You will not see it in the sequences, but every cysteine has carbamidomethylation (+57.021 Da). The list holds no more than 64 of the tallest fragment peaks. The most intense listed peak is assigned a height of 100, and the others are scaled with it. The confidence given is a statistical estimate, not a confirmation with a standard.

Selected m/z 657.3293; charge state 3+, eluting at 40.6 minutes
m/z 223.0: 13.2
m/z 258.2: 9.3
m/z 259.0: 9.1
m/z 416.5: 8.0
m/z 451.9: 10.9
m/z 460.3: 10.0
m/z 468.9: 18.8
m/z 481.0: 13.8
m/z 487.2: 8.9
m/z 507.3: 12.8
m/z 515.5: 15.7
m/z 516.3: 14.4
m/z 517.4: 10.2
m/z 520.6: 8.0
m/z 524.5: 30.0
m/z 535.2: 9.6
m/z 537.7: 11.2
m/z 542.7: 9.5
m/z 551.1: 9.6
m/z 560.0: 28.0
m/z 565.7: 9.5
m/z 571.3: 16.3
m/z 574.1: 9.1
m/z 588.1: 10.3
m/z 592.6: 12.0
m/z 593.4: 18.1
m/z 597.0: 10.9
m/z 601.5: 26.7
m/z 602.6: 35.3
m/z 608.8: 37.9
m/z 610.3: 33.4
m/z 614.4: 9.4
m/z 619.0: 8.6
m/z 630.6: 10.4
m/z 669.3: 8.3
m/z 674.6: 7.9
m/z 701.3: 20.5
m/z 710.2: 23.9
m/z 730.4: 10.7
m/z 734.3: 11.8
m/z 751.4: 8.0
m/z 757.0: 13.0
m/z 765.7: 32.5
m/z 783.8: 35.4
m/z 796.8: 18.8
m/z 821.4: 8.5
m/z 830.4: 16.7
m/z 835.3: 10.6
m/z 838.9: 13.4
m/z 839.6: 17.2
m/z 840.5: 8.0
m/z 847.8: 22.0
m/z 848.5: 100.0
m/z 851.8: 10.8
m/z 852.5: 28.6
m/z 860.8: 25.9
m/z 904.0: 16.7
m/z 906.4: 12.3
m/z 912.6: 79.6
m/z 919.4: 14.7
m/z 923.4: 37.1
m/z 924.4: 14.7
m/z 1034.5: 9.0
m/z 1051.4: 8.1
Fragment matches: 460.3 b(8)²⁺, 515.5 b(9)-H2O²⁺, 524.5 b(9)²⁺, 535.2 b(4) or y(4)-NH3, 560.0 b(10)²⁺, 610.3 b(11)²⁺, 619.0 y(11)²⁺, 734.3 b(6) or y(6)-NH3, 751.4 y(6), 783.8 b(14)²⁺, 796.8 y(14)²⁺, 830.4 b(7)-H2O, 848.5 b(7), 852.5 y(7), 860.8 y(15)²⁺, 919.4 b(8), 923.4 y(8), 924.4 y(8) 13C, 1051.4 y(9)
Best match: SYKRAQNAQATKAFEQE
ID confidence: secure, 99%
Calculated monoisotopic mass: 1968.9654 Da | Precursor mass error: +0.4 ppm | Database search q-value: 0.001 | Organism: Schizosaccharomyces pombe | Cleavage: one end was not made by the enzyme | Order not fixed by the main ion series: S1-Y2, R4-Q6, K12-F14, E15-E17

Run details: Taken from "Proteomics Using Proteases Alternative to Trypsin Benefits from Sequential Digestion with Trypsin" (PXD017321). The specimen is from Schizosaccharomyces pombe OY26. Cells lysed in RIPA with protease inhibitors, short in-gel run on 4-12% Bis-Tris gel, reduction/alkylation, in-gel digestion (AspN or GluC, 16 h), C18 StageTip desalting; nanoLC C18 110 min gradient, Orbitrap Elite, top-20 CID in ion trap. Experimental condition: strain: oy26; material: whole cell lysate; extract: in-gel digest with GluC. Peptides were produced with Glu-C as the protease. MS/MS on LTQ Orbitrap Elite, fragmentation by CID. Expect fragment mass errors of up to 0.5 m/z.